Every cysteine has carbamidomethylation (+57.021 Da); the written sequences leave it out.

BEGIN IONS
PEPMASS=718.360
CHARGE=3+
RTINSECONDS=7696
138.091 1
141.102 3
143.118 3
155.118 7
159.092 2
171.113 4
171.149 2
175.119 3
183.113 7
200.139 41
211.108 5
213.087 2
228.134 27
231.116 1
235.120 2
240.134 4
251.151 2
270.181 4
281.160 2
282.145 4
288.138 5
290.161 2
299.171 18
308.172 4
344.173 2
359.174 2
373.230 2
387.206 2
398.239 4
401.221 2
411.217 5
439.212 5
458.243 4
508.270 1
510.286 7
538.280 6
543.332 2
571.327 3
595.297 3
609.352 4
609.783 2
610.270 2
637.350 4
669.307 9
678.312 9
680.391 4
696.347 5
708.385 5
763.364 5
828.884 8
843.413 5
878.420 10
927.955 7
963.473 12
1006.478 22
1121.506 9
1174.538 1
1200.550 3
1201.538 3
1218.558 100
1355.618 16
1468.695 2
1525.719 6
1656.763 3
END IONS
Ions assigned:
  175.119 y1 +R
  508.270 y3 +FW
  595.297 y4 +S
  696.347 y5 +T
  843.413 y6 +F
  1006.478 y7 +Y
  1121.506 y8 +D
  1218.558 y9 +P
  609.783 y9++
  1355.618 y10 +H
  678.312 y10++
  1468.695 y11 +L
  1525.719 y12 +G
  763.364 y12++
  1656.763 y13 +M
  828.884 y13++
  878.420 y14++ +V
  927.955 y15++ +V
  963.473 y16++ +A
  228.134 b2 +NL
  299.171 b3 +A
  398.239 b4 +V
  344.173 y2-NH3
  1200.550 y9-H2O
  1201.538 y9-NH3
  669.307 y10-H2O++
  211.108 b2-NH3
  281.160 b3-H2O
  282.145 b3-NH3
  200.139 a2
  143.118 int(AV-CO)
  171.113 int(AV)
  213.087 int(PD)
  231.116 int(VM)
  235.120 int(HP)
  251.151 int(LH)
  270.181 int(AVV)
  288.138 int(VMG)
  308.172 int(GLH)
  387.206 int(VVMG)
  401.221 int(AVVM)
  439.212 int(MGLH)
  159.092 immonium W
Likeliest peptide: NLAVVMGLHPDYFTSFWR (0.99)
Molecular formula: C102H145N25O25S
Theoretical neutral mass: 2152.0564 Da
Share of listed intensity explained: 83%
Cleavages seen: 15 of 17
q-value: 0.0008
Source protein: Sestrin-2 (SESN2, P58004)
Species: Homo sapiens
Peptide ends: one end was not made by the enzyme
Residues the ladder does not order: N1-L2, F16-W17

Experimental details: The origin of the sample is Homo sapiens. The sample: strain: HepG2; material: cell lysate; extract: anti-Flag pull-down; time: 24 h after adenovirus. Proteins were proteolysed with trypsin. The instrument in this experiment was Orbitrap Fusion; ions were fragmented by HCD.